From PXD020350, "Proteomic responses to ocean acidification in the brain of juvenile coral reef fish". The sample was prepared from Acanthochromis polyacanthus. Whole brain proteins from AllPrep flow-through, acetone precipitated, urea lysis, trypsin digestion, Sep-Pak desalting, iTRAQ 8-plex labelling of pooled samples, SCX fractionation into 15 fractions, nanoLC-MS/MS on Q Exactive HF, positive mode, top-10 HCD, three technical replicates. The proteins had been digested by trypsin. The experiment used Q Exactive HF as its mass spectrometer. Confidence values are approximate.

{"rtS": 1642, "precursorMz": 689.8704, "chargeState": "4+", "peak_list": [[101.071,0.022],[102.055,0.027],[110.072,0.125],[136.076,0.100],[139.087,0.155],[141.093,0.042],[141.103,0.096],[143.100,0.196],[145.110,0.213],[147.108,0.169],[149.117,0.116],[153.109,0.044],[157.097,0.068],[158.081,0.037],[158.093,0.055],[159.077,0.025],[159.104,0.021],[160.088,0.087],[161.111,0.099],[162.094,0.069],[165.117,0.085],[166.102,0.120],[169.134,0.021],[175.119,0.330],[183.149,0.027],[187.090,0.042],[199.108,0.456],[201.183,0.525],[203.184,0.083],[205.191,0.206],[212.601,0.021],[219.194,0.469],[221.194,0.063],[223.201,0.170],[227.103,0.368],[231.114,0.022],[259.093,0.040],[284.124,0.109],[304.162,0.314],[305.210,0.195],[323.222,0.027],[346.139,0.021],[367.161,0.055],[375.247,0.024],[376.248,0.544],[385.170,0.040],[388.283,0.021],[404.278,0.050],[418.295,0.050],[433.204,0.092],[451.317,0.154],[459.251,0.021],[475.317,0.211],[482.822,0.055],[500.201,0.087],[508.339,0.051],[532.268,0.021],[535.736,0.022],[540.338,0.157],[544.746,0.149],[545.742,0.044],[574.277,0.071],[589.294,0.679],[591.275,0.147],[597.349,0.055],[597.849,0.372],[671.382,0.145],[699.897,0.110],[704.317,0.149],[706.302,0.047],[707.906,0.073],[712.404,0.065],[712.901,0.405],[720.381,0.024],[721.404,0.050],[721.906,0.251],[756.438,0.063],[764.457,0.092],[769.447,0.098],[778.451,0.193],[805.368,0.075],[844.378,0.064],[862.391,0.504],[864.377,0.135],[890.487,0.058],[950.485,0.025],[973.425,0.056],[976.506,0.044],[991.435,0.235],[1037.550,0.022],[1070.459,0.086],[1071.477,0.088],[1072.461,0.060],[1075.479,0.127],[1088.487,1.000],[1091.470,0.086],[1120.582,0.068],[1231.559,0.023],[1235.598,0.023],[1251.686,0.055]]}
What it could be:
#1 [iTRAQ8plex]-AVGK[iTRAQ8plex]DDFTLIPEGTNGVEER selected as M+1 [90%]
Modifications: an iTRAQ 8-plex tag on the N-terminus and an iTRAQ 8-plex tag on K4; Chemical formula: C106[13C]14H195N31[15N]2O40; Monoisotopic mass: 2754.4649 Da; Explained intensity: 34%; Measured neutral mass: 2755.452 Da (M+1 peak); Residues whose order the peaks leave open: G3-K4, I10-N15
Fragment assignments:
mz,ion
175.119,y1
304.162,y2
433.204,y3
532.268,y4
589.294,y5
376.248,b1
475.317,b2
482.822,b4++
540.338,b5++
597.849,b6++
671.382,b7++
721.906,b8++
778.451,b9++
158.093,y1-NH3
844.378,y8-NH3
973.425,y9-NH3
1070.459,y10-NH3
535.736,y10-NH3++
712.901,b8-H2O++
769.447,b9-H2O++
284.124,PEG internal
385.170,PEGT internal
720.381,GK[iTRAQ8plex]DD internal
102.055,imm E
305.210,tag ion